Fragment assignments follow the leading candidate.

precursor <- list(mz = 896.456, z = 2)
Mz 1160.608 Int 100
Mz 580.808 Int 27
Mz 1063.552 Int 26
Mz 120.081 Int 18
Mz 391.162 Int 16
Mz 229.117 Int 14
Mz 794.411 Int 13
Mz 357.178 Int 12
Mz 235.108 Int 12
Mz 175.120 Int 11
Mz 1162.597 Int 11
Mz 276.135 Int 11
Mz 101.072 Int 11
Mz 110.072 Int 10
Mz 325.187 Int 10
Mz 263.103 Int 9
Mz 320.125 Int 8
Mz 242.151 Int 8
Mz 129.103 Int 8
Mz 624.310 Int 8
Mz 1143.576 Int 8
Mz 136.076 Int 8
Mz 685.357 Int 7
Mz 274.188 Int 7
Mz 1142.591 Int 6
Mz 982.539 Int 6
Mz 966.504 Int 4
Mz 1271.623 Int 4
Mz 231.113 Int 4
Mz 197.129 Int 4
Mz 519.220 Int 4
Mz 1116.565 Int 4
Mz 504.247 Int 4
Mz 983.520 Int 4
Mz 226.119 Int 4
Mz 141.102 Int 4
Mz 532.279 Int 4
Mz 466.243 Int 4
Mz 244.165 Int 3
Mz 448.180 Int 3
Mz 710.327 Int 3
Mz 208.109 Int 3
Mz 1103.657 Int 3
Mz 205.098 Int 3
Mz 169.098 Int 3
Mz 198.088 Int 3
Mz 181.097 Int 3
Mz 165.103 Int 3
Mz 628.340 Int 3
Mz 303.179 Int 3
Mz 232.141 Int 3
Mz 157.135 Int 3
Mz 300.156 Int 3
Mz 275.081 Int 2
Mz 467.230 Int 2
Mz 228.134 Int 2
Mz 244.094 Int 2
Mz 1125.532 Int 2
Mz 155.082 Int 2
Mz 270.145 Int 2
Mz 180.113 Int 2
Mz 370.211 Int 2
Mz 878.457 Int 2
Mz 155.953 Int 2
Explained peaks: y1 (175.120); y2 (232.141); y3 (303.179); y4 (466.243); y6 (624.310); y8 (794.411); y10 (966.504); y11 (1063.552); y11^2 (532.279); y12 (1160.608); y12^2 (580.808); b3 (242.151); b4 (357.178); b5 (504.247); y12-H2O (1142.591); y12-NH3 (1143.576); a2 (101.072); internal PA-CO (141.102); internal PA (169.098); internal QP (226.119); internal GLG (228.134); internal ID (229.117); internal YA (235.108); internal DF (263.103); internal PAT (270.145); internal FQ (276.135); internal AID (300.156); internal DFQ (391.162); imm. F (120.081); imm. Y (136.076)
Sequences that fit:
  GAIDFQPPATGLGTYAGR (0.99)
Intensity explained: 71%
Bond coverage: 12 of 17
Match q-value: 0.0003
Protein's organism: Neurospora crassa
Residues the ladder does not order: G1-I3, A9-T10, G11-L12, G13-T14

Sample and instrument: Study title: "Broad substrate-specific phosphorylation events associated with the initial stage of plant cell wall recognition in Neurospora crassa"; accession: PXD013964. Species of origin: Neurospora crassa. The sample: strain: FGSC 2489; genotype: wild type; medium: Vogel's salts, pre-grown on 2% sucrose; treatment: cellobiose; dose: 0.5%; time: 2 minute. Digestion was done with trypsin. Mass spectrometer: Q Exactive.